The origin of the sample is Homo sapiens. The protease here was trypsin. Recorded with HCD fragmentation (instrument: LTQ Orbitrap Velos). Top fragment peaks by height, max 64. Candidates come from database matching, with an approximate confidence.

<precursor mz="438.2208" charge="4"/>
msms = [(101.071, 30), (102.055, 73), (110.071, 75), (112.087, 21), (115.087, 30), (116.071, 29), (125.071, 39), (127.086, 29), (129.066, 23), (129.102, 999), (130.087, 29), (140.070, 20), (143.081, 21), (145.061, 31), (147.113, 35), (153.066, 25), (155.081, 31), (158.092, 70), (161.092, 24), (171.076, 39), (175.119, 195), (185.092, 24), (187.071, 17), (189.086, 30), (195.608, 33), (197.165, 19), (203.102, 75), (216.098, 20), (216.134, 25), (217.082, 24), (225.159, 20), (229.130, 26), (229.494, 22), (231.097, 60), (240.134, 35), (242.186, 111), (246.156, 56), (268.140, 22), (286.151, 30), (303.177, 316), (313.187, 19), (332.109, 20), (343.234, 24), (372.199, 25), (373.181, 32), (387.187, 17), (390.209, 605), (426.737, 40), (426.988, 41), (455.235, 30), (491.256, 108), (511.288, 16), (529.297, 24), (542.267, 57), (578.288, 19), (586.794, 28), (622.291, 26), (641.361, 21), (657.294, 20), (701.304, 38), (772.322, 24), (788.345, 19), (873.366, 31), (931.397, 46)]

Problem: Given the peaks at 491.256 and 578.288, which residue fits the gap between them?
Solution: Observed difference: 87.032. Matching residue: serine (S). Residue mass: 87.032.

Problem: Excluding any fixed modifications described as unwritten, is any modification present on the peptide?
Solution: No, there is none to report.

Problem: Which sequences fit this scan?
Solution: LKTEGPSKTDDSTSGAR (strong)

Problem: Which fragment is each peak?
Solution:
ion	m/z
y1	175.119
y2	246.156
y3	303.177
y4	390.209
y4 2+	195.608
y5	491.256
y6	578.288
b2	242.186
b3	343.234
b5	529.297
b11 2+	586.794
y1-NH3	158.092
y2-NH3	229.130
y3-NH3	286.151
y4-H2O	372.199
y4-NH3	373.181
b2-NH3	225.159
b5-H2O	511.288
GA-CO internal	101.071
GP-CO internal	127.086
GA internal	129.066
SG internal	145.061
GP internal	155.081
ST-CO internal	161.092
ST-H2O internal	171.076
PS internal	185.092
EG internal	187.071
ST internal	189.086
TE-CO internal	203.102
SGA internal	216.098
SK internal	216.134
TD internal	217.082
TE internal	231.097
PSK internal	313.187
TDD internal	332.109
immonium E	102.055
immonium R-NH3	112.087

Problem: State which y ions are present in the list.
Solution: y1, y2, y3, y4, y5 and y6.

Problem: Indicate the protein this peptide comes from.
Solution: Zinc finger CCCH domain-containing protein 11A (ZC3H11A, O75152), residues 380 to 396; number of other genes with the same peptide: 2.